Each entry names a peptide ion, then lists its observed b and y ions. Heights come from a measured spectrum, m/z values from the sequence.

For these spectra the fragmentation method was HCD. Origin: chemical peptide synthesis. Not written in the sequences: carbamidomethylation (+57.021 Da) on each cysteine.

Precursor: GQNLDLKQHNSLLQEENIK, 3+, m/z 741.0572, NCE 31
147.113	293	y1
186.087	999	b2
260.197	146	y2
300.130	515	b3
374.240	150	y3
385.214	117	b7²⁺
413.214	103	b4
437.237	30	y7²⁺
503.282	181	y4
517.773	123	b9²⁺
528.241	78	b5
574.794	250	b10²⁺
618.310	199	b11²⁺
632.325	253	y5
641.325	75	b6
662.846	125	y11²⁺
674.852	115	b12²⁺
726.876	53	y12²⁺
731.394	77	b13²⁺
760.384	403	y6
790.923	167	y13²⁺
795.423	49	b14²⁺
847.465	252	y14²⁺
859.945	55	b15²⁺
873.468	513	y7
897.479	106	b8
904.979	564	y15²⁺
924.466	44	b16²⁺
961.521	234	y16²⁺
981.487	95	b17²⁺
986.552	176	y8
1018.542	572	y17²⁺
1034.538	40	b9
1073.584	218	y9
1187.627	182	y10
1324.686	89	y11
1452.744	39	y12

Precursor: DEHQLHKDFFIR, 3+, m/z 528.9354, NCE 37
175.119	331	y1
245.077	42	b2
288.203	89	y2
382.136	223	b3
413.235	68	y6²⁺
435.271	196	y3
444.720	42	b7²⁺
481.764	191	y7²⁺
502.233	12	b8²⁺
510.194	308	b4
538.306	15	y8²⁺
582.340	801	y4
602.335	10	y9²⁺
623.278	95	b5
670.865	90	y10²⁺
697.367	999	y5
825.462	430	y6
962.521	178	y7
1075.605	113	y8
1203.663	33	y9

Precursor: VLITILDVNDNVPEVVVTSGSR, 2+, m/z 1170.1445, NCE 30
175.119	25	y1
213.160	211	b2
319.172	29	y3
326.244	67	b3
406.204	71	y4
427.292	243	b4
507.252	218	y5
540.376	141	b5
606.321	226	y6
653.460	62	b6
705.389	174	y7
768.487	107	b7
804.457	61	y8
1030.553	999	y10
1129.621	82	y11
1243.664	156	y12
1309.736	63	b12
1358.691	121	y13
1472.734	260	y14
1571.802	89	y15
1686.829	123	y16
1799.913	66	y17

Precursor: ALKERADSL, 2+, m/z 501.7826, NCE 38
132.102	117	y1
185.128	87	b2
219.134	98	y2
299.687	10	b5²⁺
313.223	5	b3
334.161	3	y3
335.206	3	b6²⁺
392.719	73	b7²⁺
409.722	260	y7²⁺
436.235	18	b8²⁺
442.266	19	b4
466.264	90	y8²⁺
561.299	166	y5
598.367	27	b5
690.342	667	y6
784.431	92	b7
818.437	999	y7
871.463	26	b8
931.521	70	y8

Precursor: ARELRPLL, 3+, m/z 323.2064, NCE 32
132.102	869	y1
228.146	125	b2
313.690	999	b5²⁺
357.188	269	b3
362.217	826	b6²⁺
418.759	283	b7²⁺
470.272	250	b4
626.373	103	b5
723.426	250	b6